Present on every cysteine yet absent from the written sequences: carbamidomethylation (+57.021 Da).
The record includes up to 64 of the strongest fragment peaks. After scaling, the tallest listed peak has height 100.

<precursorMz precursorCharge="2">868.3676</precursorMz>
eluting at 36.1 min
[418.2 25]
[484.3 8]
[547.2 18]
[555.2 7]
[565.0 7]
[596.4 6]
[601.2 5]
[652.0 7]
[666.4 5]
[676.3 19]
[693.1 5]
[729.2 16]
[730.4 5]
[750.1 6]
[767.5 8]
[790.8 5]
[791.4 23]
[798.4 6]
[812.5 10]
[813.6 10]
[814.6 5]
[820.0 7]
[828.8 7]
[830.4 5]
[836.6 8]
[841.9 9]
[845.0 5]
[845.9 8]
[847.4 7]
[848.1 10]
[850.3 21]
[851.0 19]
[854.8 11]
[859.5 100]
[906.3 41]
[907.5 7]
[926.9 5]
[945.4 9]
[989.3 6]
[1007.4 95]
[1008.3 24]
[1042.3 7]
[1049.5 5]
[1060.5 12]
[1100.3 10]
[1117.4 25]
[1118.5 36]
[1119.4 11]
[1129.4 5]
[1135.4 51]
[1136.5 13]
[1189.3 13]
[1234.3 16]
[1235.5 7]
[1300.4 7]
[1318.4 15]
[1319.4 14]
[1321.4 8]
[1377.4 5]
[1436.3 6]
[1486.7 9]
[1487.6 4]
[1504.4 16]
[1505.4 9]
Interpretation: (fo)-IADSSVQTDDEEGEGR
Probability: 65%
Other contenders: IADS(fo)SVQTDDEEGEGR, probability 15%; IADSS(fo)VQTDDEEGEGR, probability 5%
The peaks do not settle the modification site.
Fragment matches, assuming the first:
859.5	parent-H2O++
1007.4	y9+
1135.4	y10+
906.3	y8+
418.2	y4+
1117.4	y10-H2O+
1008.3	y9+ 13C
791.4	y7+
676.3	y6+
547.2	y5+
1234.3	y11+
729.2	b7+
1504.4	b14+
1318.4	b12+
1319.4	b12+ 13C
1189.3	b11+
1136.5	y10+ 13C
1060.5	b10+
812.5	b8-H2O+
945.4	b9+
1505.4	b14+ 13C
1321.4	y12+
484.3	b5-H2O+
1300.4	b12-H2O+
1042.3	b10-H2O+
989.3	y9-H2O+
601.2	b6+
830.4	b8+

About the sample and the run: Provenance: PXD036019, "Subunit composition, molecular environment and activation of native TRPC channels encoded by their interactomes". Species in the dataset: Mus musculus and Rattus norvegicus. Conditions of this sample: material: brain plasma membrane-enriched fraction; extract: solubilised in ComplexioLyte CL-91. Digestion was done with trypsin. Fragment masses are of low resolution, good to about 0.5 m/z.